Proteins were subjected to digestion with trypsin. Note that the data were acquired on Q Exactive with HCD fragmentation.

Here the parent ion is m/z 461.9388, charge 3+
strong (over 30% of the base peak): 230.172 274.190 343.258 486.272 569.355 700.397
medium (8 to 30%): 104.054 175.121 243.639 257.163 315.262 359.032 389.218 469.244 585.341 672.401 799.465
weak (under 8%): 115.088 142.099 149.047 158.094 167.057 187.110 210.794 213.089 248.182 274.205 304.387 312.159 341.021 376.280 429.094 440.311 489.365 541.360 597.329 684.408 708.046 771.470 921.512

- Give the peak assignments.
  imm(M) at 104.054, y1-NH3 at 158.094, y1 at 175.121, internal-PD at 213.089, whole tag at 230.172, y4++ at 243.639, y2-NH3 at 257.163, y2 at 274.190, internal-VPD at 312.159, a1 at 315.262, b1 at 343.258, y3 at 389.218, b2 at 440.311, y4-NH3 at 469.244, y4 at 486.272, a3 at 541.360, b3 at 569.355, y5 at 585.341, a4 at 672.401, y6 at 684.408, b4 at 700.397, a5 at 771.470, b5 at 799.465

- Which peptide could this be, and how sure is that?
  (tmt)-IPEMVVPDVR
Chance of being right: 99%